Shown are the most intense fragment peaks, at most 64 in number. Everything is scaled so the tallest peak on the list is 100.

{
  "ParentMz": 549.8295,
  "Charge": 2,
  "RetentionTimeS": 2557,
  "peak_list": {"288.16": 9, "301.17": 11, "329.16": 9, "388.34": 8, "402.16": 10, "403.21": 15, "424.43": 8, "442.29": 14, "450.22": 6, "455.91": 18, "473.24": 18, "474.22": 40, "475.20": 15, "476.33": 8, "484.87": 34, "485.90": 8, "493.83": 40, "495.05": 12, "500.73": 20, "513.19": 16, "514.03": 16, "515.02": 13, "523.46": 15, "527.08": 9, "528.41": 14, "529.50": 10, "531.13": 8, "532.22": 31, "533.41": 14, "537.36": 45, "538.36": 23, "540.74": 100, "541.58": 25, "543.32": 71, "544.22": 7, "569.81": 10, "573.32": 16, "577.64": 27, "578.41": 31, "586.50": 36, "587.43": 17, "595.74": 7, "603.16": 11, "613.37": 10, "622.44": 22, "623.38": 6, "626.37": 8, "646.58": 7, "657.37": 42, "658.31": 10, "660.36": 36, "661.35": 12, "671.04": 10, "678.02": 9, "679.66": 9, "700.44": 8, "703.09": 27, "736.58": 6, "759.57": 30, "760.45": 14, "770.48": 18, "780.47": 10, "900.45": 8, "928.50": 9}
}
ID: IGSALALATGPK (high)
Formula: C49H87N13O15
Monoisotopic mass: 1097.6445 Da
Explained intensity: 28%
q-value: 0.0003
Measured neutral mass: 1097.644 Da
Labelled peaks: 301.17 y3; 329.16 b4; 402.16 y4; 424.43 b5-H2O; 442.29 b5; 473.24 y5; 513.19 b6; 540.74 precursor-H2O++; 586.50 y6; 587.43 y6 M+1; 626.37 b7; 657.37 y7; 658.31 y7 M+1; 770.48 y8; 780.47 b9-H2O; 928.50 y10

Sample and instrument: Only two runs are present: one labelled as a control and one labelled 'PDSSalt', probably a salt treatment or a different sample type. The digesting enzyme was trypsin. The spectra were recorded with CID fragmentation. Fragment tolerance: 0.5 m/z.